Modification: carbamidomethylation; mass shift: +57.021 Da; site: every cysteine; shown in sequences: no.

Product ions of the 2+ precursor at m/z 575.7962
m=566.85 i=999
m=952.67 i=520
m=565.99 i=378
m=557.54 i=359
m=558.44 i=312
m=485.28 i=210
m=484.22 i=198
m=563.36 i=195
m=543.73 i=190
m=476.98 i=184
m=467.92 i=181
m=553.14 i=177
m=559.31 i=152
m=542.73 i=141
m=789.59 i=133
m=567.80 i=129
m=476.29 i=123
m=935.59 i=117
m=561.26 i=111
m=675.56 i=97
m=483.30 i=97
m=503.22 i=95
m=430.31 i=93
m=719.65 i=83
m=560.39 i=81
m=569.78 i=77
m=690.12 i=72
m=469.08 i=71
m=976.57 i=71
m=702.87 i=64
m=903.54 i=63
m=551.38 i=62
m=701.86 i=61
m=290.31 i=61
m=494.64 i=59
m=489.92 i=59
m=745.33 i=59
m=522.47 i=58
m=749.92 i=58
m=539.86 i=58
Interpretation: VVYNTANVDR, confident, 99%
Modifications: none
Elemental formula: C49H79N15O17
Precursor mass error: +0.0 ppm
Bonds covered: 6 of 9
Protein: Uncharacterized protein (Tb07.30D13.320, Q57TY3)
Order not shown by the fragments: T5-A6, N7-V8
Assigned peaks: 290.31: y(2), 476.29: b(4), 476.98: y(8)^2+, 503.22: y(4), 566.85: precursor-H2O^2+, 675.56: y(6), 789.59: y(7), 935.59: y(8)-NH3, 952.67: y(8), 976.57: b(9)

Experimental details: The sample is from Trypanosoma brucei. Experimental condition: material: bloodstream-form cells, affinity-purified protein complexes; extract: tandem affinity purification eluate. Enzyme used for proteolysis: trypsin. MS2 spectra: CID, acquired on LTQ Orbitrap. Fragments were measured at unit resolution, so match them within 0.5 m/z.